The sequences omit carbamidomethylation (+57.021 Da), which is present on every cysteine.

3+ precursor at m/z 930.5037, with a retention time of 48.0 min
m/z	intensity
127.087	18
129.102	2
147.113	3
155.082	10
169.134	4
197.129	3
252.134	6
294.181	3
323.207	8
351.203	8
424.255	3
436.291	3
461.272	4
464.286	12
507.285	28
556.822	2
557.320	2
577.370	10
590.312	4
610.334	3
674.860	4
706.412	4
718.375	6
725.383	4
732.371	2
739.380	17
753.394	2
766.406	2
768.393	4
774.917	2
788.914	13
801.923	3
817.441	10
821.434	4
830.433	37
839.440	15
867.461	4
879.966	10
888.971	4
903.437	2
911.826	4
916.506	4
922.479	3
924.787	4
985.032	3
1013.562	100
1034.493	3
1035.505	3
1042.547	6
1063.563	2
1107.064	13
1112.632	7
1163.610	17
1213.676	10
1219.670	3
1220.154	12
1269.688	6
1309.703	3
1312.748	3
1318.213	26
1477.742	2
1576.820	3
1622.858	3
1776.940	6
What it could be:
#1 GPPVLLEDELREEVTVPVVQEGSAVK, 0.98
Elemental formula: C123H205N31O42
Precursor error: +1.2 ppm
Backbone bonds with an ion: 20 of 25
Order not shown by the fragments: G1-P2, E9-L10, G22-V25
Annotated peaks: 127.087: a2 | 129.102: y1-H2O | 147.113: y1 | 155.082: b2 | 169.134: int. PV-CO | 197.129: int. PV | 252.134: b3 | 294.181: int. PPV | 323.207: a4 | 351.203: b4 | 424.255: int. PVVQ | 436.291: a5 | 461.272: y5 | 464.286: b5 | 507.285: y10++ | 556.822: y11++ | 557.320: y11++ 13C | 577.370: b6 | 590.312: y6 | 610.334: b11++ | 674.860: b12++ | 706.412: b7 | 718.375: y7 | 739.380: b13++ | 788.914: b14++ | 817.441: y8 | 821.434: b8 | 830.433: b15-H2O++ | 839.440: b15++ | 879.966: b16-H2O++ | 888.971: b16++ | 916.506: y9 | 985.032: y18++ | 1013.562: y10 | 1042.547: y19++ | 1063.563: b10 | 1107.064: y20++ | 1112.632: y11 | 1163.610: y21++ | 1213.676: y12 | 1219.670: b11 | 1220.154: y22++ | 1269.688: y23++ | 1309.703: y24-NH3++ | 1312.748: y13 | 1318.213: y24++ | 1477.742: b13 | 1576.820: b14 | 1776.940: b16

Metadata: Sample conditions: run type: standard. Frag. method: HCD. The peptides are synthetic standards.